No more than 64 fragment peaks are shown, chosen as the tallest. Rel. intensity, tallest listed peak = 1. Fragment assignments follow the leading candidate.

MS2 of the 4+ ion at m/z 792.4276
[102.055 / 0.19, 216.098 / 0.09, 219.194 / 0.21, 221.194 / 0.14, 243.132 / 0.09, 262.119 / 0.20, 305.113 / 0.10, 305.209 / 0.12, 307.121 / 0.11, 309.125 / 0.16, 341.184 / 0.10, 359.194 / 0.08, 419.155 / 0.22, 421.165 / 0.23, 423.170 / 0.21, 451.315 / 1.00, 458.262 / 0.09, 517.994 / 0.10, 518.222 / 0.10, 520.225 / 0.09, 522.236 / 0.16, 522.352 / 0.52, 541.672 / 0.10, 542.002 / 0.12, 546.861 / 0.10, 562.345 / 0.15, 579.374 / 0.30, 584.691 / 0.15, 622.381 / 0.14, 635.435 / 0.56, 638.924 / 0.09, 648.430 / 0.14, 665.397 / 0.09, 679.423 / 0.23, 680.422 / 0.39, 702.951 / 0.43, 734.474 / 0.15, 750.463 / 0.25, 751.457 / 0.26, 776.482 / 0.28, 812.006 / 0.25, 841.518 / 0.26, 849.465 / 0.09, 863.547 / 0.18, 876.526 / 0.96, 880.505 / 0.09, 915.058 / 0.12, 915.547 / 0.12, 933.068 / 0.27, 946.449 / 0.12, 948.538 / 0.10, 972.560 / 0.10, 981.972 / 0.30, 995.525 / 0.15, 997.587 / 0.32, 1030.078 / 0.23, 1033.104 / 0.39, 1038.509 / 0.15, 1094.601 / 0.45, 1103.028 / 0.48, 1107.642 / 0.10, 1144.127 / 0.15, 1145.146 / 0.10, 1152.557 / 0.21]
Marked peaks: 451.315: y1 | 1103.028: b17^2+ | 981.972: b15^2+ | 750.463: y4 | 679.423: y3 | 1152.557: b18^2+ | 102.055: imm. E | 863.547: y5 | 1038.509: b16^2+ | 305.209: intact tag | 946.449: b14^2+
Interpretation: [iTRAQ8plex]-VYNELANAESH[Oxidation]VDEAIEVLADLK[iTRAQ8plex] [30%]
Observed mass: 3165.681 Da

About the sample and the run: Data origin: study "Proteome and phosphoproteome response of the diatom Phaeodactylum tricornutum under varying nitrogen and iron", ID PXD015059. The sample was prepared from Phaeodactylum tricornutum. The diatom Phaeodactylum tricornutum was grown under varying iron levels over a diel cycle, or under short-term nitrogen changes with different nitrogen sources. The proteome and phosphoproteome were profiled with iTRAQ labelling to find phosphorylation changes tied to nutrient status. Recorded for this sample: material: cells. enzyme=trypsin. Tandem mass spectra were obtained on LTQ Orbitrap Velos.